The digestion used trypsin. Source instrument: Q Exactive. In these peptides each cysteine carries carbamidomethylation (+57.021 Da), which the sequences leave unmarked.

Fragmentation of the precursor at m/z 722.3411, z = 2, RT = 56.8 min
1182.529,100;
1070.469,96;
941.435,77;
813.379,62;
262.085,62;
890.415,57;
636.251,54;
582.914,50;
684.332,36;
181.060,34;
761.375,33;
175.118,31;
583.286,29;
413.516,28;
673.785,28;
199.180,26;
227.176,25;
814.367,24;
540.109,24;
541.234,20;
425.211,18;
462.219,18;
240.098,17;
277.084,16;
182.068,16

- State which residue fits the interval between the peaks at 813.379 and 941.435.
  Observed difference: 128.056. Matching residue: glutamine (Q). Residue mass: 128.059.

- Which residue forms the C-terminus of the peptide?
  Arginine, R.

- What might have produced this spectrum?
  LLM[+15.9949]EQETSAYSR, probability 0.99

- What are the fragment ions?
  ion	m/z
b10	1182.529
y9	1070.469
y8	941.435
y7	813.379
y6	684.332
y1	175.118
y5	583.286
a2	199.180
b2	227.176
y3	425.211
y8-H2O++	462.219
M[+15.9949]E internal	277.084